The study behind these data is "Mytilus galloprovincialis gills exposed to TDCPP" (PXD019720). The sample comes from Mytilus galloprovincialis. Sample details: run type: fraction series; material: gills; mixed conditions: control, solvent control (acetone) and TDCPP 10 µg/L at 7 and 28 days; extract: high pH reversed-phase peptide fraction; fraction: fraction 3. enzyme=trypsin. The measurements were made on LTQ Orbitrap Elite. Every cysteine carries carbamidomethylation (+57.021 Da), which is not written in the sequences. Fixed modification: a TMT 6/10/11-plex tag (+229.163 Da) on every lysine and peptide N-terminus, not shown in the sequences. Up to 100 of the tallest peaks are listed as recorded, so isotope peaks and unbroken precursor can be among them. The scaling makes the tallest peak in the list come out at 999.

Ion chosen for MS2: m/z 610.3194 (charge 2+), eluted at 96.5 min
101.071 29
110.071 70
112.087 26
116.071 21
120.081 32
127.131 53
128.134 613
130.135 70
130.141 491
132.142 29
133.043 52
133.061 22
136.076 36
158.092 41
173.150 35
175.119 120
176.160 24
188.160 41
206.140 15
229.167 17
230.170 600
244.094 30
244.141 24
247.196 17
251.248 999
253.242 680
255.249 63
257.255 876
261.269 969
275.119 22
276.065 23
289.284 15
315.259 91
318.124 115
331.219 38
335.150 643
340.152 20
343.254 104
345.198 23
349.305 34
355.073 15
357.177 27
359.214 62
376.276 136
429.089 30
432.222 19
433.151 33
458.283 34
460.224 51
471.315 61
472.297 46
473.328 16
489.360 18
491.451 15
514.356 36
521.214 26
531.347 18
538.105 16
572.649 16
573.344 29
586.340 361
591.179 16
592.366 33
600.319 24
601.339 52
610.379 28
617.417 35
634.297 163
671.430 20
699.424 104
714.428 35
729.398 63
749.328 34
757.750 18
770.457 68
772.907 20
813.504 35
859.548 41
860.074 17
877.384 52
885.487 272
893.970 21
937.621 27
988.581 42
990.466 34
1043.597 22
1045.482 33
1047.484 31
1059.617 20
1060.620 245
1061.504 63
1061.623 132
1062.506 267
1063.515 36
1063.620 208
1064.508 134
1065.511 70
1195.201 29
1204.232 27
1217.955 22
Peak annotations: y1 = 175.119 | y2 = 335.150 | y4 = 521.214 | y5 = 634.297 | y6 = 749.328 | y7 = 877.384 | b1 = 343.254 | b2 = 471.315 | b3 = 586.340 | b4 = 699.424 | b5 = 770.457 | b6 = 885.487 | y1-17 = 158.092 | y2-17 = 318.124 | y3-17 = 433.151 | a1 = 315.259 | a4 = 671.430 | internal QDL = 357.177 | immonium Q = 101.071 | immonium R-17 = 112.087 | immonium C(cam) = 133.043 | whole tag = 230.170 | reporter ion = 127.131 | reporter ion = 128.134 | reporter ion = 130.135 | reporter ion = 130.141
Proposed peptide: LQDLADCR (very high)
Modified residues: only the fixed ones; Calculated mass: 1218.6230 Da; Precursor mass error: +1.1 ppm; Intensity explained: 39%; Backbone bonds with an ion: 7 of 7; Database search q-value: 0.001; Source protein: peptidylprolyl isomerase (MGAL_10B054611, A0A8B6D5D3); Measured neutral mass: 1218.624 Da; Residues whose order the peaks leave open: none